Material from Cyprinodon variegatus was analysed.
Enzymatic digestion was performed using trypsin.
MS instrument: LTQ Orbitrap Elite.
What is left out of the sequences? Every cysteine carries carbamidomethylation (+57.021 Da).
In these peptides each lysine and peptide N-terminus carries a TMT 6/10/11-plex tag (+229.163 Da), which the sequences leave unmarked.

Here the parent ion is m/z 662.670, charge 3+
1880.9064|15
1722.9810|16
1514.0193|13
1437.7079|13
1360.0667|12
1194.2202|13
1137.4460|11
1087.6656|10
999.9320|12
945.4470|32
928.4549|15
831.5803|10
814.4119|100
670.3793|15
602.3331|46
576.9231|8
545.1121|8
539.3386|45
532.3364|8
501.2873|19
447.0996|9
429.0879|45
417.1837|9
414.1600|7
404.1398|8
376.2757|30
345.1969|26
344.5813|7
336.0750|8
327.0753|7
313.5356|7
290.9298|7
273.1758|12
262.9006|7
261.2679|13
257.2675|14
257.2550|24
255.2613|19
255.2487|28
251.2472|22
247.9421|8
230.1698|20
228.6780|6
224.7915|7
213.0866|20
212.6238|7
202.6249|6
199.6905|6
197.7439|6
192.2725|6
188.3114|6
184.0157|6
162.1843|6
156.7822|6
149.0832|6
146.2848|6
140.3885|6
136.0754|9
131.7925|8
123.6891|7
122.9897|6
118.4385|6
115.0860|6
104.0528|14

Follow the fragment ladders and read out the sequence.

The neutral mass of the precursor (m/z 662.670, 3+) is 1984.988 Da.

The y series is read from the C-terminus and starts from water plus a proton (19.018):
y1 376.2757: +357.2579 = K(+229.16)
y2 539.3386: +163.0629 = Y
y3 670.3793: +131.0407 = M
y5 928.4549: +258.0756 = tentatively E + E
Interval from the last y ion to the full peptide (MH+): 1057.54 = a gap of unknown composition

Here is the b series, read from the N-terminus and starting from a proton (1.007):
b1 345.1969: +344.1896 = tentatively D, after taking off the terminal +229.16
b? 501.2873: +156.0904 = a gap (could be R, or G + V, in either order)
b? 602.3331: +101.0458 = T
b? 814.4119: +212.0788 = a gap (could be D + P, in either order)
b? 945.4470: +131.0351 = M

Across the two ladders, b 945.4470 to the complement of y 928.4549: 113.10 = L/I

Together the steps give [gap 344.1896][gap 156.0904]T[gap 212.0788]ML[gap 258.0756]MYK, with each open stretch written as its mass. Mass does not tell L from I, so L stands for either.

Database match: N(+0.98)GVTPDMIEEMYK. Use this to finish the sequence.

(+229.16)-N(+0.98) accounts for the 344.1896 gap (calc. 344.190).
GV accounts for the 156.0904 gap (calc. 156.090).
PD accounts for the 212.0788 gap (calc. 212.080).
EE accounts for the 258.0756 gap (calc. 258.085).
Whole peptide: calculated 1984.989 Da, measured 1984.988.

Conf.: 99%
Annotated peaks: 104.0528 -> imm(M), 136.0754 -> imm(Y), 230.1698 -> cleaved tag, 345.1969 -> b1, 376.2757 -> y1, 501.2873 -> b3, 539.3386 -> y2, 602.3331 -> b4, 670.3793 -> y3, 814.4119 -> b6, 928.4549 -> y5, 945.4470 -> b7